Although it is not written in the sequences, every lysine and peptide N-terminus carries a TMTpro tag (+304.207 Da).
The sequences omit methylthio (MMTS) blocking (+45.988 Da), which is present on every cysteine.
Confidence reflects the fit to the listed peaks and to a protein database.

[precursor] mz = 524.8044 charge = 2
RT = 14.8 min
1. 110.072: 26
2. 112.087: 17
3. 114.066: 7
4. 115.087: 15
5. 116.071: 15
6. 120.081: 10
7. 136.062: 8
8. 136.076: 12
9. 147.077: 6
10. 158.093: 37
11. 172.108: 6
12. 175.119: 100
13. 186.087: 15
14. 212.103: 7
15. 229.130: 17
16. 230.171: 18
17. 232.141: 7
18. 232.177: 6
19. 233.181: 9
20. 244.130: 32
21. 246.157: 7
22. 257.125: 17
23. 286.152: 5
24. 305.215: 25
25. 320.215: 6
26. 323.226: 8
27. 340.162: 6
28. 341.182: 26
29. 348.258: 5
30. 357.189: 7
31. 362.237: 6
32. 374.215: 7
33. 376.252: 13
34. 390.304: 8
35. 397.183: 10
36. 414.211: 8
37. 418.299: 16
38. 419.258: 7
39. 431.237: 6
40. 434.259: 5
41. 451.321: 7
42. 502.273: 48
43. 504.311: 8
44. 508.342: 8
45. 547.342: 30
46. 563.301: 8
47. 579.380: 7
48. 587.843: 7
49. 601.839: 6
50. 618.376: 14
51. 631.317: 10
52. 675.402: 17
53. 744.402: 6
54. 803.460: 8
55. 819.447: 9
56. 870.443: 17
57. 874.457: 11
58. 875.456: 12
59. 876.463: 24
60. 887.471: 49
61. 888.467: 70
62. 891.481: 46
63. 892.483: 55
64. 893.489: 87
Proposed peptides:
* LEAGQAR: high
Modifications: only the fixed ones
Calculated monoisotopic mass: 1047.5997 Da
Precursor mass error: -5.2 ppm
Cleavages seen: 6 of 6
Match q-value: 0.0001
Protein: Ribosome-binding protein 1 (RRBP1, Q9P2E9)
Position in protein: 964-970
Protein's organism: Homo sapiens
Neutral mass: 1047.594 Da
Cleavage: one end was not made by the enzyme
Stretches of unproven order: none
Peaks accounted for: 175.119 -> y1+, 246.157 -> y2+, 374.215 -> y3+, 431.237 -> y4+, 502.273 -> y5+, 631.317 -> y6+, 418.299 -> b1+, 547.342 -> b2+, 618.376 -> b3+, 675.402 -> b4+, 803.460 -> b5+, 158.093 -> y1-NH3+, 229.130 -> y2-NH3+, 357.189 -> y3-NH3+, 414.211 -> y4-NH3+, 390.304 -> a1+, 257.125 -> int. AGQ, 112.087 -> Imm-R-NH3, 305.215 -> whole tag

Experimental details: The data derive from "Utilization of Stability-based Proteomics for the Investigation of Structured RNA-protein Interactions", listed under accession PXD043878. Derived from Homo sapiens. Experimental condition: strain: LNCaP; material: nuclear lysate. Proteolytic enzyme: trypsin. The peptide ions were fragmented by HCD; the mass spectrometer was Orbitrap Exploris 480.